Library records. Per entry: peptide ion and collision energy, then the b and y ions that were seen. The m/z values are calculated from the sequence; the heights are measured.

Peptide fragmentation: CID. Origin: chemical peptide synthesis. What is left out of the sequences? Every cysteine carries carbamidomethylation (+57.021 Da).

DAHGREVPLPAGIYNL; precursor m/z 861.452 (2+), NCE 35
246.1448 2 y2
324.1302 19 b3
381.1517 10 b4
409.2082 56 y3
431.7119 9 b8 2+
488.2540 18 b9 2+
522.2922 11 y4
536.7803 8 b10 2+
537.2528 16 b5
572.2989 32 b11 2+
579.3137 29 y5
600.8096 209 b12 2+
650.3508 40 y6
657.3517 308 b13 2+
666.2954 61 b6
699.8906 13 y13 2+
738.8834 304 b14 2+
747.4036 795 y7
765.3638 854 b7
768.4201 336 y14 2+
795.9048 602 b15 2+
803.9387 106 y15 2+
957.5404 635 y9
975.5007 999 b9
1056.6088 39 y10
1072.5535 22 b10
1143.5906 160 b11
1185.6514 12 y11
1200.6119 42 b12
1313.6960 220 b13
1341.7526 17 y12
1398.7739 80 y13
1476.7594 22 b14

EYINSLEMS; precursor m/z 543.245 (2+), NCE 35
237.0903 290 y2
293.1132 28 b2
366.1329 291 y3
406.1973 98 b3
479.2170 145 y4
520.2402 179 b4
566.2490 159 y5
607.2722 121 b5
680.2920 247 y6
720.3563 443 b6
793.3760 30 y7
849.3989 999 b7
956.4393 2 y8
980.4393 455 b8

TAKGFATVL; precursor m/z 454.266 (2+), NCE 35
132.1019 278 y1
173.0921 313 b2
231.1703 312 y2
253.1421 9 b5 2+
301.1870 67 b3
332.2180 120 y3
339.1845 45 b7 2+
358.2085 21 b4
368.2236 31 y7 2+
388.7187 999 b8 2+
403.2551 228 y4
505.2769 205 b5
550.3235 27 y5
576.3140 144 b6
607.3450 338 y6
677.3617 589 b7
735.4399 300 y7
776.4301 868 b8
806.4771 14 y8

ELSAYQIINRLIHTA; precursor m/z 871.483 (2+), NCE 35
243.1339 1 b2
328.1616 98 y3
330.1660 16 b3
401.2031 18 b4
441.2456 23 y4
469.2825 7 y8 2+
525.8246 10 y9 2+
554.3297 41 y5
564.2664 25 b5
594.8222 60 b10 2+
651.3643 71 b11 2+
671.3855 74 y11 2+
692.3250 59 b6
706.9041 43 y12 2+
707.9062 76 b12 2+
710.4308 78 y6
750.4201 79 y13 2+
776.4357 733 b13 2+
805.4091 220 b7
824.4737 105 y7
826.9596 999 b14 2+
918.4931 22 b8
937.5578 110 y8
1032.5360 37 b9
1050.6418 70 y9
1178.7004 61 y10
1188.6372 81 b10
1301.7212 94 b11
1341.7638 25 y11
1412.8009 7 y12
1414.8053 429 b12
1499.8329 16 y13
1612.9170 2 y14

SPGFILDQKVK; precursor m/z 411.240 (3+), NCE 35
147.1128 57 y1
185.0921 119 b2
246.1812 19 y2
251.6710 258 y4 2+
309.1845 59 y5 2+
365.7265 57 y6 2+
374.2762 44 y3
389.1819 57 b4
422.2686 73 y7 2+
493.7689 20 b9 2+
495.8028 183 y8 2+
502.2660 217 b5
502.3347 217 y4
524.3135 999 y9 2+
543.3031 51 b10 2+
572.8398 239 y10 2+
615.3501 32 b6
617.3617 137 y5
730.3770 195 b7
730.4457 195 y6
843.5298 9 y7
858.4356 8 b8
986.5306 6 b9

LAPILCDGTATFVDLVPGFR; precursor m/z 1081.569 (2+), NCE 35
322.1874 4 y2
379.2088 9 y3
395.2653 9 b4
476.2616 999 y4
508.3493 20 b5
575.3300 143 y5
611.3350 8 y11 2+
668.3800 22 b6
688.4141 62 y6
690.3695 12 y13 2+
783.4069 31 b7
803.4410 155 y7
840.4284 22 b8
884.4404 17 y16 2+
902.5094 90 y8
940.9824 31 y17 2+
941.4761 36 b9
989.5088 562 y18 2+
1012.5132 72 b10
1049.5779 142 y9
1113.5609 23 b11
1150.6255 123 y10
1221.6626 72 y11
1260.6293 36 b12
1322.7103 24 y12
1359.6978 80 b13
1379.7318 84 y13
1474.7246 45 b14
1494.7587 51 y14
1587.8087 81 b15
1654.7894 60 y15
1686.8771 440 b16
1767.8734 32 y16
1783.9299 4 b17
1840.9513 2 b18
1880.9575 2 y17
1978.0103 2 y18
1988.0198 13 b19